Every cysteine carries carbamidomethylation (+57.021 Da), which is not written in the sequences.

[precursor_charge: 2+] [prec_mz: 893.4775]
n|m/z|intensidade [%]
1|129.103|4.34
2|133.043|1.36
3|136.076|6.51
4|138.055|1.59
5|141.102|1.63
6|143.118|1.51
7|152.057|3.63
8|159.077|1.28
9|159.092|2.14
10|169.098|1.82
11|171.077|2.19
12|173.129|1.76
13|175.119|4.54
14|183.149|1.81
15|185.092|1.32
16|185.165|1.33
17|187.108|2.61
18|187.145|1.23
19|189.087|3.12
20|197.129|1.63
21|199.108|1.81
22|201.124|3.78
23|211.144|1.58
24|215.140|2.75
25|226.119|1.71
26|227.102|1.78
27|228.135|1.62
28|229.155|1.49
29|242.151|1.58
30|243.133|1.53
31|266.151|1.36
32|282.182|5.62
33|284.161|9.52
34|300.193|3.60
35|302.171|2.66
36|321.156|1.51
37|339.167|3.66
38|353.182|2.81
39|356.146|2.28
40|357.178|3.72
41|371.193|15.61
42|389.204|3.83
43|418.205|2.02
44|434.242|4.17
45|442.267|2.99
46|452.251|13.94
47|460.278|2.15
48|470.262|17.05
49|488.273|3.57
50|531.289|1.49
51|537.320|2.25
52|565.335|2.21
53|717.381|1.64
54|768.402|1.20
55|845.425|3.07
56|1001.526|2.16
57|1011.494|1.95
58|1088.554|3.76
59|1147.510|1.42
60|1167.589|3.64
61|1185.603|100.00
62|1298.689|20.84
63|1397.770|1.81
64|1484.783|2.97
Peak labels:
y1 175.119
y3 418.205
y4 531.289
y6 845.425
y8 1001.526
y9 1088.554
y10 1185.603
y11 1298.689
y12 1397.770
y13 1484.783
b2 189.087
b3 302.171
b4 389.204
b5 488.273
y10-H2O 1167.589
b2-H2O 171.077
b3-H2O 284.161
b4-H2O 371.193
b5-H2O 470.262
a5 460.278
int SV-H2O 169.098
int LS-CO 173.129
int IP-CO 183.149
int PS 185.092
int SV 187.108
int TL-CO 187.145
int TL-H2O 197.129
int LS 201.124
int IP 211.144
int TL 215.140
int VQ 228.135
int IQ 242.151
int LSV-H2O 282.182
int LSV 300.193
int IQD 357.178
imm(W) 159.092
Assignment: STLSVIPSGVQWIQDR, 99%
Modifications: none
Formula: C79H128N22O25
Mass error: -0.9 ppm
Matched intensity: 77%
Bonds covered: 11 of 15
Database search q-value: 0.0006
Protein: Sulfide:quinone oxidoreductase, mitochondrial (Sqor, Q9R112)
Taxon: Mus musculus
Stretches of unproven order: S1-T2, G9-V10, Q11-W12, Q14-D15

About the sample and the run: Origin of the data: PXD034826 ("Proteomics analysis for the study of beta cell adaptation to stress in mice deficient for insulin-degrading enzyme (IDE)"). The sample originates from Mus musculus. Conditions of this sample: strain: NOD; material: pancreatic islets. Proteins were proteolysed with trypsin. Instrument used: timsTOF. Fragment peaks have been charge-reduced to 1+ wherever their charge could be determined.